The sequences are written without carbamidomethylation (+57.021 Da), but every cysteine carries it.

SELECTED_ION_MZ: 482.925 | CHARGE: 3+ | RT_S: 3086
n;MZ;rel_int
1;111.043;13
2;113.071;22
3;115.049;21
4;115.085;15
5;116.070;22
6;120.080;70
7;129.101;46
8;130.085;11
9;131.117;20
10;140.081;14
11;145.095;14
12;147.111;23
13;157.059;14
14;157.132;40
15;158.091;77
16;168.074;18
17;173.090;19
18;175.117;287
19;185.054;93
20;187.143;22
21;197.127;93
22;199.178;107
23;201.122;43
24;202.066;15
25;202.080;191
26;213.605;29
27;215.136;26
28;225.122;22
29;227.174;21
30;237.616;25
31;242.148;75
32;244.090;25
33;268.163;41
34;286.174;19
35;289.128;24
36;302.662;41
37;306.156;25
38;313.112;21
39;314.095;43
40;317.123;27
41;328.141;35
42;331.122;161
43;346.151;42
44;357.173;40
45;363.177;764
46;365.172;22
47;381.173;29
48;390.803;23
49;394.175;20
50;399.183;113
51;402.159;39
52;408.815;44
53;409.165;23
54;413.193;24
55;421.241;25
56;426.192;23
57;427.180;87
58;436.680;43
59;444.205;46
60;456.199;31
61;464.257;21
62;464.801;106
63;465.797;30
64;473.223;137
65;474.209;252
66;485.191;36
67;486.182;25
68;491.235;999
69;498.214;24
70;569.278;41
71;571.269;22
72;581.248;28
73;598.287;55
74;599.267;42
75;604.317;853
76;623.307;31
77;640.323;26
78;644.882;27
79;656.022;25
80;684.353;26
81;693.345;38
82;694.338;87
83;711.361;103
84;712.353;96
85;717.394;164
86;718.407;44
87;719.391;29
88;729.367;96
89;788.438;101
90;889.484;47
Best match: SNEILTAIIQGMR isolated at M+1
Probability: 90%
Other possibilities: -
Modifications: none; Theoretical neutral mass: 1444.7708 Da; Share of listed intensity explained: 75%; From protein: Importin subunit beta-1 (KPNB1, Q14974); Position in protein: 170-182; Organism: Homo sapiens
Assignments: {"y1": 175.117, "y2": 306.156, "y3": 363.177, "y4": 491.235, "y5": 604.317, "y5++": 302.662, "y6": 717.394, "y7": 788.438, "y8": 889.484, "b2": 202.080, "b3": 331.122, "b4": 444.205, "b7": 729.367, "y1-NH3": 158.091, "y2-NH3": 289.128, "y3-NH3": 346.151, "y4-H2O": 473.223, "y4-NH3": 474.209, "b2-NH3": 185.054, "b3-H2O": 313.112, "b3-NH3": 314.095, "b4-H2O": 426.192, "b4-NH3": 427.180, "b6-H2O": 640.323, "b7-H2O": 711.361, "internal TA-CO": 145.095, "internal TA": 173.090, "internal LT-CO": 187.143, "internal LT-H2O": 197.127, "internal IL-CO": 199.178, "internal LT": 215.136, "internal IL": 227.174, "internal IQ": 242.148, "internal NE": 244.090, "internal LTA-H2O": 268.163, "internal LTA": 286.174, "internal QGM": 317.123, "internal NEI": 357.173}

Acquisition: The sample derives from Homo sapiens. The digesting enzyme was trypsin. Fragment ions were generated by HCD.